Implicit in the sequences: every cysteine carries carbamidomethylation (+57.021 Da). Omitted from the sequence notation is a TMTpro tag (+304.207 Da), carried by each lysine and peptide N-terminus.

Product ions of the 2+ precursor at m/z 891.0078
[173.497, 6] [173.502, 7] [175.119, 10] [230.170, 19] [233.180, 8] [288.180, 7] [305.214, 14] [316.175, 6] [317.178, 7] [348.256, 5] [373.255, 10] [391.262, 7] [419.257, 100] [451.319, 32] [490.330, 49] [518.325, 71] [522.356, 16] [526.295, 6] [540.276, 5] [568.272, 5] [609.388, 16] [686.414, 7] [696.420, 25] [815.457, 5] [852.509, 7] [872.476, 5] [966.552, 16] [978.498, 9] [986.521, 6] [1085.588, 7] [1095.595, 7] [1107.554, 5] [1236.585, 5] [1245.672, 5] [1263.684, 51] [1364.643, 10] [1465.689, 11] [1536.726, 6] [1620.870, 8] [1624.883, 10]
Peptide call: NVPAEGGGVSSAK - 99%
Molecular formula: C64[13C]14H131N17[15N]4O25 | Matched intensity: 73% | Observed mass: 1780.001 Da | Stretches of unproven order: P3-A4
Interpreted peaks:
m/z 305.214: whole tag
m/z 391.262: a1+
m/z 419.257: b1+
m/z 451.319: y1+
m/z 490.330: a2+
m/z 518.325: b2+
m/z 522.356: y2+
m/z 609.388: y3+
m/z 686.414: b4+
m/z 696.420: y4+
m/z 815.457: b5+
m/z 852.509: y6+
m/z 872.476: b6+
m/z 966.552: y8+
m/z 986.521: b8+
m/z 1085.588: b9+
m/z 1095.595: y9+
m/z 1245.672: y11-H2O+
m/z 1263.684: y11+

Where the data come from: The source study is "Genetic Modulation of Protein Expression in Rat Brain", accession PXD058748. Sample organism: Rattus norvegicus. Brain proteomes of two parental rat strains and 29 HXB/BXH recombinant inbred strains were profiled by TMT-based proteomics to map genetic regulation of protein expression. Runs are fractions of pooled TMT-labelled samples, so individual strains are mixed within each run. Sample details: material: whole brain. Proteins were subjected to digestion with trypsin. Spectra from Orbitrap Fusion, fragmentation method HCD.